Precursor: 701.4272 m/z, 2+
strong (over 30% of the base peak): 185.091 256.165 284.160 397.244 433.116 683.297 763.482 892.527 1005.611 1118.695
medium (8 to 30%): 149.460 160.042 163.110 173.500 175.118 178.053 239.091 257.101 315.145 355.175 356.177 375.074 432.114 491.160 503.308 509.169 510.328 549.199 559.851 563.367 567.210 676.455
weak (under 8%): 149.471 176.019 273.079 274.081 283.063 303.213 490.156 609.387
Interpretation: [Acetyl]-AAVILESIFLKR (confidence 0.99)
Chemical formula: C66H112N16O17
Calculated mass: 1400.8391 Da
Backbone bonds with an ion: 9 of 11
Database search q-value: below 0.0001
Protein match: Tyrosine-protein kinase BTK (Btk, P35991)
Organism: Mus musculus
Observed mass: 1400.840 Da
Identified fragments:
175.118,y1 +R
303.213,y2 +K
563.367,y4 +FL
676.455,y5 +I
763.482,y6 +S
892.527,y7 +E
1005.611,y8 +L
503.308,y8^2
1118.695,y9 +I
559.851,y9^2
609.387,y10^2 +V
185.091,b2 +[Acetyl]-AA
284.160,b3 +V
397.244,b4 +I
510.328,b5 +L
256.165,a3

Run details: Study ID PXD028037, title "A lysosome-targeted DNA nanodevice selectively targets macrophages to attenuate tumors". Species: Mus musculus. Proteolytic enzyme: trypsin. Mass spectrometer Orbitrap Fusion Lumos, fragmentation HCD.